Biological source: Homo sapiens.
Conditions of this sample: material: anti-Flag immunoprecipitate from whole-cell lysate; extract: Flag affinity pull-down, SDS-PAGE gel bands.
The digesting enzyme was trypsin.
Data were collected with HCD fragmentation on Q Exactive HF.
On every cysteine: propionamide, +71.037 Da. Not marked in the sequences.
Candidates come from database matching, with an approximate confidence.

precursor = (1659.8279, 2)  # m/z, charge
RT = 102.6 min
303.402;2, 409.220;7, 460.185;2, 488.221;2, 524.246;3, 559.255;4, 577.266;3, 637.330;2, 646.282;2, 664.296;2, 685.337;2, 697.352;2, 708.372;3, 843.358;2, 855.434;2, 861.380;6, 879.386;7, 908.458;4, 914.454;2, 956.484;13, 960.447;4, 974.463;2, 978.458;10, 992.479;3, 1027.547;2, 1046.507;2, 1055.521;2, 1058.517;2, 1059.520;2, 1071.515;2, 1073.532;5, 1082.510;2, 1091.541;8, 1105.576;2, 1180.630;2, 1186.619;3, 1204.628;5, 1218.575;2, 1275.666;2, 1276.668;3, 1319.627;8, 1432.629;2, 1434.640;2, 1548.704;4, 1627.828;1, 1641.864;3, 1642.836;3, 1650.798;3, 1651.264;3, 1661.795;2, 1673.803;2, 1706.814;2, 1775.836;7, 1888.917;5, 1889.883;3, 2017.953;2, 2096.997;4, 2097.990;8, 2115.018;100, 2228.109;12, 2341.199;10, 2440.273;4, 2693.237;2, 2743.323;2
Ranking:
#1 VSM(+15.99)ATASSQVLIPEINLNDTFDTFALDFSR, probability 99%
Modifications: oxidation on M3
Calculated monoisotopic mass: 3317.6126 Da
Explained intensity: 83%
Cleavages seen: 21 of 29
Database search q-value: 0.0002
Protein match: E3 ubiquitin-protein ligase Midline-1 (MID1, O15344)
Residues: 339-368
Protein's organism: Homo sapiens
Precursor neutral mass: 3317.641 Da
Annotated peaks:
- y3, 409.22
- b5-H2O, 488.22
- y4, 524.25
- b6-H2O, 559.26
- b6, 577.27
- y5, 637.33
- b7-H2O, 646.28
- b7, 664.30
- y6, 708.37
- y7, 855.43
- b9-H2O, 861.38
- b9, 879.39
- b10-CH4SO, 914.45
- y8, 956.48
- b10-H2O, 960.45
- b10, 978.46
- b11-CH4SO, 1027.55
- y9, 1071.52
- b11-H2O, 1073.53
- b11, 1091.54
- b12-H2O, 1186.62
- b12, 1204.63
- y10, 1218.58
- y22-H2O 2+, 1275.67
- y11, 1319.63
- y12, 1434.64
- y13, 1548.70
- parent-H2O 2+, 1650.80
- y14, 1661.80
- y15, 1775.84
- y16, 1888.92
- y17, 2017.95
- y18-H2O, 2097.00
- y18-NH3, 2097.99
- y18, 2115.02
- y19, 2228.11
- y20, 2341.20
- y21, 2440.27